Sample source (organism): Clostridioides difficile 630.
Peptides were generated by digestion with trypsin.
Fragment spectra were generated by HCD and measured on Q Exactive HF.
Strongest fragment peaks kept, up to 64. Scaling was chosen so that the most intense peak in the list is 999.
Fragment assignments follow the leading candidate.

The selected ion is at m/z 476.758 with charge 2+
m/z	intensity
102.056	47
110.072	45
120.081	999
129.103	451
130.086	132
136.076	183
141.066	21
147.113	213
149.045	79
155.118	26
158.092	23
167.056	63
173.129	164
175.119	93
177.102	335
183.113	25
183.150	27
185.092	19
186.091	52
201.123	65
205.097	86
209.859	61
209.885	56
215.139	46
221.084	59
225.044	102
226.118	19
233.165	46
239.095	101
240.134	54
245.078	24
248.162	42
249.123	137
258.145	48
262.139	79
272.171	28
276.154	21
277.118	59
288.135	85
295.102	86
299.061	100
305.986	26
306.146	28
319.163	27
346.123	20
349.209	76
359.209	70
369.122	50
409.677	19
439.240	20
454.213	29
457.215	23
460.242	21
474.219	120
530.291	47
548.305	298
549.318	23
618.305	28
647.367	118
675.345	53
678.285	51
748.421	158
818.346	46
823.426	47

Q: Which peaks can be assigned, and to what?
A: y1+ 147.113, y2+ 248.162, y3+ 349.209, y5+ 548.305, y6+ 647.367, y7+ 748.421, b2+ 205.097, b3+ 306.146, y1-H2O+ 129.103, y1-NH3+ 130.086, y4-NH3+ 460.242, y5-H2O+ 530.291, y8-H2O++ 439.240, b3-H2O+ 288.135, a2+ 177.102, int(TV-CO) 173.129, int(TV-H2O) 183.113, int(TV) 201.123, int(FT) 249.123, imm(F) 120.081

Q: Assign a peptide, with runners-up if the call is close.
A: GFTVAQTTK
ID confidence: high

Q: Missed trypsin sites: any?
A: Missed cleavages: none.

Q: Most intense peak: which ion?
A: At m/z 120.081: imm(F), corresponding to the immonium ion of phenylalanine.

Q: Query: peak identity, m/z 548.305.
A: The peak at m/z 548.305 is the ion y5+, which here means the last 5 residues (AQTTK), charge 1+.

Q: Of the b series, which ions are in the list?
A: b2 and b3.